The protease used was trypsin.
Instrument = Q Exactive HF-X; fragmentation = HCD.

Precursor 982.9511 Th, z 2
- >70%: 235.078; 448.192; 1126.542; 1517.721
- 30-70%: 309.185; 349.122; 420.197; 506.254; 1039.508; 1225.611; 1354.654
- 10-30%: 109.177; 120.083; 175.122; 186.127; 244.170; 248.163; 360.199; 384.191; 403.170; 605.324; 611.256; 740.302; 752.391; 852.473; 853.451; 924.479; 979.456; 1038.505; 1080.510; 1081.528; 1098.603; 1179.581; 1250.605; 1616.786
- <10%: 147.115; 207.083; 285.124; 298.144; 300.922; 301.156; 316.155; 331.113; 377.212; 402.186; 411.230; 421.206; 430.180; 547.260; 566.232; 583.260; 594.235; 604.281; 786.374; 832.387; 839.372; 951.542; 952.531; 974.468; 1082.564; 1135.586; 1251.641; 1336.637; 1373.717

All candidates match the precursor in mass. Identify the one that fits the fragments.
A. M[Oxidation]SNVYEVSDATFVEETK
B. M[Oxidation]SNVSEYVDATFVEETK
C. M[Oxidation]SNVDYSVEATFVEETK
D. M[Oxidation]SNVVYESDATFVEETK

Option: A; peptide: M[Oxidation]SNVYEVSDATFVEETK. Matched b and y ions stand at 18 for A, 12 for B, 11 for C and 15 for D.

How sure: 90%
Interpreted peaks: b4 (448.192) | y10 (1126.542) | b2 (235.078) | y13 (1517.721) | y12 (1354.654) | b3 (349.122) | y11 (1225.611) | a4 (420.197) | y9 (1039.508) | y4 (506.254) | immonium F (120.083) | y5 (605.324) | y8 (924.479) | y6 (752.391) | b5 (611.256) | b6 (740.302) | y2 (248.163) | b4-CH4SO (384.191) | y14 (1616.786) | b7 (839.372) | y3 (377.212) | int. EVS (316.155) | b4-H2O (430.180) | a5 (583.260) | b3-CH4SO (285.124) | y12-H2O (1336.637) | b5-CH4SO (547.260) | y1 (147.115) | int. SNV (301.156) | int. EVS-H2O (298.144) | b5-NH3 (594.235) | a2 (207.083) | b3-H2O (331.113)